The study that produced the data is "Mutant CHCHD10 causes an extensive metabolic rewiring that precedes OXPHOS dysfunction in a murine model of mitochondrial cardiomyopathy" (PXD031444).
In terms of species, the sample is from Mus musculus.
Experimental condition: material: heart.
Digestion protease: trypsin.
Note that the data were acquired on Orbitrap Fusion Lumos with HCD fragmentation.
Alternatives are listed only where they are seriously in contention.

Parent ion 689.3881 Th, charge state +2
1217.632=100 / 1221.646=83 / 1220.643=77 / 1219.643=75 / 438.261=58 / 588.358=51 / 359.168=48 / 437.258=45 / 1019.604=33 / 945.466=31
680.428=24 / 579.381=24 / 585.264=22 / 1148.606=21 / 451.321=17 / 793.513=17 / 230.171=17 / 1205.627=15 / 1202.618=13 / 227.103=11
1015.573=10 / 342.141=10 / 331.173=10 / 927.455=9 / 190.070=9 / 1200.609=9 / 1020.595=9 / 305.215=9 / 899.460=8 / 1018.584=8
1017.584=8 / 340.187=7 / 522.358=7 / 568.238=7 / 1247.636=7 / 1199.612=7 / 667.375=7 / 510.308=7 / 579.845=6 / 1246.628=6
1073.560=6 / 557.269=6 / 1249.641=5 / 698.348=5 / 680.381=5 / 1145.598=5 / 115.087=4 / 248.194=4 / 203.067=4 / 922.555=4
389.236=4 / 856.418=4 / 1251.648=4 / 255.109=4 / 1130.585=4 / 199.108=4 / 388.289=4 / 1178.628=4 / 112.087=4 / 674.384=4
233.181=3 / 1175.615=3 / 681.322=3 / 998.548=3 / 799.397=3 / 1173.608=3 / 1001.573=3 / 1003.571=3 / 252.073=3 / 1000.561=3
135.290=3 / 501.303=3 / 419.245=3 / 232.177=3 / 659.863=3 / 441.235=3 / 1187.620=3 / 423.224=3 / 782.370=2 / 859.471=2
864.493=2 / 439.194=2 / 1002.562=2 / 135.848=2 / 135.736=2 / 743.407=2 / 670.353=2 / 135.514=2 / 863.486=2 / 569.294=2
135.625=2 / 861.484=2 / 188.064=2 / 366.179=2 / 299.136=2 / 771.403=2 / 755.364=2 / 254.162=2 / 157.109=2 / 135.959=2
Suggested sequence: SDRPELTGAK[TMTpro], very strong
Formula: C52[13C]7H101N15[15N]2O20
Monoisotopic mass: 1376.7584 Da
Precursor mass error: +2.3 ppm
Intensity explained: 33%
Bonds covered: 8 of 9
Protein match: Electron transfer flavoprotein subunit alpha, mitochondrial (Etfa, Q99LC5)
Location: 207-216
Stretches of unproven order: S1-D2
Fragment annotation:
451.321  y1
522.358  y2
579.381  y3
680.428  y4
793.513  y5
922.555  y6
1019.604  y7
510.308  y7^2
588.358  y8^2
203.067  b2
359.168  b3
585.264  b5
698.348  b6
799.397  b7
856.418  b8
927.455  b9
501.303  y7-H2O^2
579.845  y8-NH3^2
342.141  b3-NH3
439.194  b4-NH3
568.238  b5-NH3
681.322  b6-NH3
782.370  b7-NH3
331.173  a3
557.269  a5
670.353  a6
771.403  a7
899.460  a9
680.381  prec-H2O^2
340.187  int. PEL
441.235  int. PELT
569.294  int. PELTGA
112.087  imm(R-NH3)
305.215  tag ion